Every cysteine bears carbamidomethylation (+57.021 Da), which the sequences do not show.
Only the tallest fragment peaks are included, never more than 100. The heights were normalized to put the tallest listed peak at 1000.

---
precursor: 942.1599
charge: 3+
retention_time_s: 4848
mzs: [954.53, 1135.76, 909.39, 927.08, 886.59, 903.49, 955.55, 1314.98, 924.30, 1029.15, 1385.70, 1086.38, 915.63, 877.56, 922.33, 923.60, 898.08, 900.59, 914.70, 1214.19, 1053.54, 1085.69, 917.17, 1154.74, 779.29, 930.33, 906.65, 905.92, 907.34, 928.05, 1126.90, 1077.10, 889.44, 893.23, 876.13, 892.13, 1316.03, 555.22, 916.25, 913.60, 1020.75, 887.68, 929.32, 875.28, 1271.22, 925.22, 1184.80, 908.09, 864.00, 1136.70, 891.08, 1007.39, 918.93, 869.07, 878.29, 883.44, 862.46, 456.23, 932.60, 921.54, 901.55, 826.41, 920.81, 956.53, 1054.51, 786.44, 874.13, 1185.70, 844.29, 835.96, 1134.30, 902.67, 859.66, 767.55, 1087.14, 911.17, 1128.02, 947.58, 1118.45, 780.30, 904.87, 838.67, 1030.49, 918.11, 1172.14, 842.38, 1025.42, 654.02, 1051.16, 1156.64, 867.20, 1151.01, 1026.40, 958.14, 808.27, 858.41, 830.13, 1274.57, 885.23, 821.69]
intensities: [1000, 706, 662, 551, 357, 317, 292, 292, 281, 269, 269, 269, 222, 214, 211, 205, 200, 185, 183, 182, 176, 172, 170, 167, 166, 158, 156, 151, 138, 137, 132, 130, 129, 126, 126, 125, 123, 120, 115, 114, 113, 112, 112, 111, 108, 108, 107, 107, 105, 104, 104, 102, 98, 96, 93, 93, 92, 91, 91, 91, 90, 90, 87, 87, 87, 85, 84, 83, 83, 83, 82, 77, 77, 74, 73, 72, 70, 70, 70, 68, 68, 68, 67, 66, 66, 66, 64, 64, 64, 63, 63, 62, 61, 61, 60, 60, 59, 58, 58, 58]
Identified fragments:
954.53: y_9
1053.54: y_10
1154.74: y_11
862.46: y_16^2+
898.08: y_17^2+
947.58: y_18^2+
1029.15: y_19^2+
1086.38: y_20^2+
1135.76: y_21^2+
1271.22: y_24^2+
1314.98: y_25^2+
909.39: y_26^3+
456.23: b_5
555.22: b_6
1030.49: b_10
835.96: b_16^2+
886.59: b_17^2+
927.08: b_18-18^2+
903.49: a_9 or y_26-18^3+
955.55: y_9 iso1
1054.51: y_10 iso1
Interpretation: VPSDGVVNYVAGDLFHTVPPAQAVMLK [0.90]
Mods: none; Calculated mass: 2823.4629 Da; Share of listed intensity explained: 41%; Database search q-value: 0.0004

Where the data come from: Cleaved with trypsin. Tandem mass spectra were obtained by CID. MS2 resolution: low (0.5 m/z tolerance).